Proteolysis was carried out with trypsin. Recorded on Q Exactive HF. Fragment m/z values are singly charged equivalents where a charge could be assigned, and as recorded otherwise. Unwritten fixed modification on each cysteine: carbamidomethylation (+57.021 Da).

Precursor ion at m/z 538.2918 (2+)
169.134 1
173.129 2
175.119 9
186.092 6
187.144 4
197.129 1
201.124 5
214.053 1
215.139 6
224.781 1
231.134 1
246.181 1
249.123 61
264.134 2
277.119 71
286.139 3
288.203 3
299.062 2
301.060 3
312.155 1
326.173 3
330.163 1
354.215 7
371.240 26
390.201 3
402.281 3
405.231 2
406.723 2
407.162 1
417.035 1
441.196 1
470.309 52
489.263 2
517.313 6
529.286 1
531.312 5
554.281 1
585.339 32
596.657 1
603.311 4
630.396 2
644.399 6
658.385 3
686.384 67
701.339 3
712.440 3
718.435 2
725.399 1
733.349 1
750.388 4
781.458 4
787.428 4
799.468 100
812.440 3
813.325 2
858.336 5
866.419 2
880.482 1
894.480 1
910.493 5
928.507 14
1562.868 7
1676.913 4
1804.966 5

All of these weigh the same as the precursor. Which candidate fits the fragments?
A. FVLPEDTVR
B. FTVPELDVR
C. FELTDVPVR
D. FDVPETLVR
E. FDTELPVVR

Chosen: C (FELTDVPVR).

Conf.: 99%
Ions assigned:
* 175.119 = y1 +R
* 371.240 = y3 +PV
* 470.309 = y4 +V
* 585.339 = y5 +D
* 686.384 = y6 +T
* 799.468 = y7 +L
* 928.507 = y8 +E
* 277.119 = b2 +FE
* 390.201 = b3 +L
* 354.215 = y3-NH3
* 781.458 = y7-H2O
* 910.493 = y8-H2O
* 249.123 = a2
* 529.286 = precursor-H2O²⁺
* 169.134 = internal VP-CO
* 187.144 = internal LT-CO
* 197.129 = internal VP
* 215.139 = internal LT
* 312.155 = internal DVP